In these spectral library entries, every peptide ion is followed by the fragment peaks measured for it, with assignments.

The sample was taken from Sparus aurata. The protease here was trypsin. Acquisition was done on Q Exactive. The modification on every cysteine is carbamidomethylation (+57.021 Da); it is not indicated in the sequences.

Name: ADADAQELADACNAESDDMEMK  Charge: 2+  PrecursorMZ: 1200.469
1515.54 [100] <y13>
1586.58 [92] <y14>
1400.52 [73] <y12>
855.32 [71] <y7>
1329.48 [65] <y11>
653.26 [57] <y5>
373.14 [55] <b4>
1169.44 [53] <y10>
444.17 [52] <b5>
701.27 [52] <b7>
1699.65 [46] <y15>
814.36 [46] <b8>
1828.69 [43] <y16>
984.36 [41] <y8>
1055.40 [40] <y9>
538.24 [40] <y4>
200.10 [39] <int(AQ)>
187.07 [39] <b2>
407.20 [38] <y3>
1383.48 [37] <y12-17>
258.11 [36] <b3>
283.04 [36]
1701.67 [33]
329.15 [33] <int(AQE)>
996.70 [32]
615.27 [32]
638.52 [32]
768.29 [31] <y6>
805.45 [31]
278.15 [29] <y2>
753.43 [29]
1435.32 [29]
196.56 [28]
1370.51 [27]
381.34 [25]
952.98 [24]
377.25 [24]
466.50 [24]
427.80 [24]
234.51 [24]
425.54 [24]
426.16 [24] <b5-18>
341.09 [24]
336.43 [23]
190.16 [22]
177.46 [21]
340.61 [21]
Match confidence: very high, 99%

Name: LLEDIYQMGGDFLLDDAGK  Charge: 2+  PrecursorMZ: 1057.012
1107.53 [100] <y11>
358.16 [99] <int(LED)>
471.25 [98] <b4>
1238.57 [89] <y12>
1529.69 [78] <y14>
227.18 [77] <b2>
199.18 [70] <a2>
505.23 [46] <y5>
390.20 [43] <y4>
618.31 [40] <y6>
556.33 [38]
731.39 [36] <y7>
275.17 [35] <y3>
878.46 [33] <y8>
292.13 [31] <int(YQ)>
1350.60 [26] <y13-17 13C>
1349.60 [25] <y13-17>
245.08 [25] <int(ED)>
196.55 [24]
1050.51 [23] <y10>
204.13 [23] <y2>
443.25 [22] <a4>
1769.04 [22]
1656.36 [19]
960.71 [19]
283.04 [19]
786.22 [18]
950.42 [18]
952.43 [17]
425.24 [17]
869.54 [17]
442.25 [17]
996.25 [16]
231.25 [16]
151.46 [16]
262.09 [15]
416.19 [15]
201.12 [15] <int(DI-28)>
229.12 [15] <int(DI)>
242.15 [15]
189.65 [14]
173.64 [14]
383.05 [13]
Match confidence: very high, 99%

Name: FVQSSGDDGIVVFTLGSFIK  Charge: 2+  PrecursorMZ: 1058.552
912.52 [100] <y8>
1110.66 [92] <y10>
1011.58 [79] <y9>
219.15 [79] <a2>
765.45 [64] <y7>
551.32 [57] <y5>
1742.89 [54]
664.40 [38] <y6>
247.14 [35] <b2>
375.20 [32] <b3>
1567.83 [32] <y15>
216.10 [27] <int(QS)>
233.16 [25] <int(FI-28)>
1395.79 [24] <y13>
1281.77 [21] <y12 13C>
147.11 [20] <y1>
1280.76 [19] <y12>
228.13 [19] <int(VQ)>
1741.91 [18] <y17>
1654.87 [17] <y16>
1385.65 [17]
743.29 [16]
207.11 [15]
575.30 [15]
1724.87 [15] <y17-17>
2152.55 [15]
442.25 [15]
198.09 [15] <int(QS-18)>
458.15 [15]
630.20 [15]
445.27 [14]
283.04 [14]
1099.60 [14]
529.88 [14]
1457.23 [14]
609.30 [13]
1865.32 [13]
171.08 [13]
551.66 [13]
298.14 [13]
786.21 [13]
1223.73 [12] <y11>
294.05 [12]
261.16 [12] <int(FI)>
802.68 [11]
392.66 [11]
Match confidence: very high, 99%

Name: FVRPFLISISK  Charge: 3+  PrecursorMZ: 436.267
120.08 [100] <imm(F)>
129.10 [74] <y1-18>
234.14 [57] <y2>
434.26 [56] <y4>
648.37 [52]
647.37 [45] <b5>
619.37 [42] <a5>
147.11 [39] <y1>
732.45 [39] <a6>
761.45 [32]
760.45 [30] <b6>
144.41 [28]
136.08 [28]
1024.24 [25]
173.33 [23]
925.81 [23]
547.34 [23] <y5>
284.35 [21]
213.86 [21]
160.75 [21]
221.67 [21]
256.24 [21]
280.29 [20]
194.59 [19]
128.38 [19]
92.61 [19]
130.77 [18]
196.73 [18]
Match confidence: very high, 99%

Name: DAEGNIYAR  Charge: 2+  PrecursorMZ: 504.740
120.08 [100]
159.08 [58] <a2>
86.10 [57] <imm(L/I)>
72.08 [51]
191.12 [43]
136.08 [43] <imm(Y)>
101.07 [41]
187.07 [36] <b2>
70.07 [26]
84.08 [26]
175.12 [24] <y1>
84.04 [22] <imm(E-18)>
102.06 [22] <imm(E)>
129.10 [20]
661.39 [20]
141.07 [18]
200.10 [18]
147.11 [15]
219.11 [15]
693.36 [14] <y6>
386.22 [14]
130.09 [13]
522.30 [13] <y4>
491.28 [13]
159.11 [13]
246.16 [12] <y2>
143.12 [12]
409.22 [12] <y3>
246.18 [12]
389.20 [11]
347.17 [11]
789.44 [10]
590.35 [10]
92.49 [9]
877.68 [9]
300.14 [9]
418.99 [9]
970.76 [9]
215.14 [9]
113.07 [9]
88.04 [8] <a1>
196.55 [8]
262.09 [8]
115.09 [8]
89.07 [8]
133.04 [8]
155.08 [8]
636.34 [7] <y5>
74.06 [7]
144.41 [7]
76.02 [7]
193.53 [7]
131.08 [7]
301.03 [6]
167.65 [6]
117.10 [6]
304.84 [6]
299.14 [6]
129.07 [6]
336.11 [6]
145.44 [6]
99.45 [6]
Match confidence: very high, 99%